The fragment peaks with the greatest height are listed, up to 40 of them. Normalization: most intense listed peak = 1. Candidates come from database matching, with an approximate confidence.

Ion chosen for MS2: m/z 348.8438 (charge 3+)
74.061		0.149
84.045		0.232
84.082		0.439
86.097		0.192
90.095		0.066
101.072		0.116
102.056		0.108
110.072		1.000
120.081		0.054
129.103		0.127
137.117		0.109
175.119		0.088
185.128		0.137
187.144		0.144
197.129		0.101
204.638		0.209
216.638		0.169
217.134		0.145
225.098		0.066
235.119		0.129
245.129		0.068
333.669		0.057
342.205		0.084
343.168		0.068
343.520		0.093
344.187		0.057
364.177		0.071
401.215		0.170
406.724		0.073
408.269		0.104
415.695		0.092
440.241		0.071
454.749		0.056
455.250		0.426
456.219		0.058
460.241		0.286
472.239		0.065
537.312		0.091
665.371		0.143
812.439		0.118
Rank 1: TLSHSQM[+15.9949]PK [0.90]
Mods: oxidation on M7; Explained intensity: 46%; Bonds covered: 3 of 8; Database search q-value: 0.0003; Observed mass: 1043.510 Da; Stretches of unproven order: S3-P8
Peak assignments:
74.061		0.149 (y1^2)
84.045		0.232 (imm Q-17)
84.082		0.439 (imm K-17)
86.097		0.192 (imm L/I)
90.095		0.066 (?)
101.072		0.116 (imm Q)
102.056		0.108 (?)
110.072		1.000 (imm H)
120.081		0.054 (?)
129.103		0.127 (y1-18)
137.117		0.109 (?)
175.119		0.088 (?)
185.128		0.137 (?)
187.144		0.144 (a2)
197.129		0.101 (b2-18)
204.638		0.209 (?)
216.638		0.169 (?)
217.134		0.145 (?)
225.098		0.066 (?)
235.119		0.129 (?)
245.129		0.068 (?)
333.669		0.057 (?)
342.205		0.084 (?)
343.168		0.068 (prec-17^3)
343.520		0.093 (?)
344.187		0.057 (?)
364.177		0.071 (?)
401.215		0.170 (?)
406.724		0.073 (?)
408.269		0.104 (?)
415.695		0.092 (y7^2)
440.241		0.071 (y8-64^2)
454.749		0.056 (?)
455.250		0.426 (?)
456.219		0.058 (?)
460.241		0.286 (?)
472.239		0.065 (y8^2)
537.312		0.091 (?)
665.371		0.143 (?)
812.439		0.118 (?)

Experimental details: This sample is of Drosophila melanogaster origin. S2R+ cells depleted by dsRNA over 6 days, MG132 for 6 h before RIPA lysis; SILAC heavy/light lysates mixed 1:1, in-gel trypsin digestion, C18 StageTips; LC-MS/MS on Q Exactive Plus, MaxQuant quantification. The protease here was trypsin. Instrument: Q Exactive Plus (fragmentation by HCD).